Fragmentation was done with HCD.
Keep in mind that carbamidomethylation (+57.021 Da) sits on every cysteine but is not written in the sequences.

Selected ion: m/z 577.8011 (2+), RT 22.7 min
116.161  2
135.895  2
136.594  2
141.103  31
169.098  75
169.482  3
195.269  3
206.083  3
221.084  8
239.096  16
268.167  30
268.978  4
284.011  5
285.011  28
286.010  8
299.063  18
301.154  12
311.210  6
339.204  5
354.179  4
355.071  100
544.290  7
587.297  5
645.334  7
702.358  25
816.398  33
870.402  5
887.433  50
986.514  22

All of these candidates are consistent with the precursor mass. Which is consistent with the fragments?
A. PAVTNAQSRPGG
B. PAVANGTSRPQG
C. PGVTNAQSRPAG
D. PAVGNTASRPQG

Option: B; peptide: PAVANGTSRPQG.

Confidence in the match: 99%
Peaks accounted for: 141.103 (a2), 169.098 (b2), 268.167 (b3), 301.154 (y3), 311.210 (a4), 339.204 (b4), 544.290 (y5), 645.334 (y6), 702.358 (y7), 816.398 (y8), 870.402 (y9-NH3), 887.433 (y9), 986.514 (y10)